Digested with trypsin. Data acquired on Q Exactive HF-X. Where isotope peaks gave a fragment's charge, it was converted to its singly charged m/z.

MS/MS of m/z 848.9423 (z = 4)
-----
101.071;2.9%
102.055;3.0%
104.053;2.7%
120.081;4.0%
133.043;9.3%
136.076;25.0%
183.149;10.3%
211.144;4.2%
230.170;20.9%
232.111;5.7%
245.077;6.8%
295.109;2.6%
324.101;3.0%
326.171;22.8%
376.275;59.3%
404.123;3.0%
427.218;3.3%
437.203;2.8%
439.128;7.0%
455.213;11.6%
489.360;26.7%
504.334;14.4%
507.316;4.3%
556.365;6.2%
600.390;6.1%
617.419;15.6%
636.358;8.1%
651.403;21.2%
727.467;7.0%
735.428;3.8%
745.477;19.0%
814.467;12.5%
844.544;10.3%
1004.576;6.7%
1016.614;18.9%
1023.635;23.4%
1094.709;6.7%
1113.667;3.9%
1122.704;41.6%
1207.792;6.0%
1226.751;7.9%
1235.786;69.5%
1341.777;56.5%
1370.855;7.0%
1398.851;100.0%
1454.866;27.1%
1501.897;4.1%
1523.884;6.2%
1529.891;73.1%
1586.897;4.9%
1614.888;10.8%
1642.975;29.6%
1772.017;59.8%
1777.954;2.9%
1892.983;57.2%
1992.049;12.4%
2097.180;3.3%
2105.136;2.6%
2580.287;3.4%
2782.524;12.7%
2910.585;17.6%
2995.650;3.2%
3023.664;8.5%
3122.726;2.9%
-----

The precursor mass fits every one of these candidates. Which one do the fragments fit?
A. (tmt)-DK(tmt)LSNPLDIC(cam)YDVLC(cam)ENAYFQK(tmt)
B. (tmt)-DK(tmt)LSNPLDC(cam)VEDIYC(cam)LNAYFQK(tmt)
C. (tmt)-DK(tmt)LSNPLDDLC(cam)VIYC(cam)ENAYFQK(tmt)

A. The b and y ions that match come to 14 for A, 8 for B and 9 for C.

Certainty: very high, 99%
Fragment annotation:
101.071	Imm-Q
102.055	Imm-E
120.081	Imm-F
133.043	Imm-C(cam)
136.076	Imm-Y
230.170	whole tag
326.171	internal PLD
376.275	y1
404.123	internal C(cam)EN
439.128	internal C(cam)YD
504.334	y2
651.403	y3
814.467	y4
1016.614	b5
1113.667	b6
1226.751	b7
1341.777	b8
1454.866	b9
1586.897	a10
1614.888	b10
1777.954	b11
1892.983	b12
1992.049	b13
2105.136	b14